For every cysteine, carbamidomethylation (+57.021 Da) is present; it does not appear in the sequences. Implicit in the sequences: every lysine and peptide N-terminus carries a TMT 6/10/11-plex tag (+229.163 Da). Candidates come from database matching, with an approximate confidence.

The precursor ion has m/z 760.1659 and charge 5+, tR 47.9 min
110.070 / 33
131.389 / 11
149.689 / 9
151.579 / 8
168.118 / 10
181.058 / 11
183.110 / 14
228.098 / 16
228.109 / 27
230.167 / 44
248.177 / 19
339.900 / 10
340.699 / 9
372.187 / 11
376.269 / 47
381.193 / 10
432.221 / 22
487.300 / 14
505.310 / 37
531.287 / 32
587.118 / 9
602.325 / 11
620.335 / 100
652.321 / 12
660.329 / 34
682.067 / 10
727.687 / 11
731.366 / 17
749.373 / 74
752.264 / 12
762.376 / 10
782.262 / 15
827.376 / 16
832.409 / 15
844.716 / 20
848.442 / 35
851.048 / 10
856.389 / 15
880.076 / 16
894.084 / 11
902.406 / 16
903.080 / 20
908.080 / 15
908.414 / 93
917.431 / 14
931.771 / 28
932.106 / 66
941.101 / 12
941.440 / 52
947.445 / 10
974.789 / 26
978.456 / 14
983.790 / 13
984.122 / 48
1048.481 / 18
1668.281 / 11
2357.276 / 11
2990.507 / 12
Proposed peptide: SDVETATDSDTESRGLREYHSVGVQVEDEK
ID confidence: fairly confident
Other candidates: none in contention
PTMs: only the fixed ones | Theoretical neutral mass: 3795.8441 Da | Precursor error: -13.4 ppm | Source protein: Disks large-associated protein 2 (Dlgap2, Q8BJ42) | Measured neutral mass: 3795.793 Da
Fragment annotation: 620.335 y3 | 749.373 y4 | 376.269 y1 | 230.167 tag ion | 505.310 y2 | 848.442 y5 | 660.329 b4 | 110.070 immonium H | 531.287 b3 | 432.221 b2 | 1048.481 b8 | 731.366 y4-H2O | 832.409 b6 | 908.080 b23³⁺ | 487.300 y2-H2O | 983.790 b25³⁺ | 941.101 b24³⁺ | 602.325 y3-H2O

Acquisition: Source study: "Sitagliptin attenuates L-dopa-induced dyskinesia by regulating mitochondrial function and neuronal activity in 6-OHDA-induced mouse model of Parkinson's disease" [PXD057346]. The analysed material came from Mus musculus. Recorded for this sample: run type: fraction series; material: striatum; mixed conditions: vehicle + L-dopa and sitagliptin + L-dopa; fraction: fraction 05. Proteins were proteolysed with trypsin. Fragmentation: HCD; instrument: Orbitrap Exploris 240.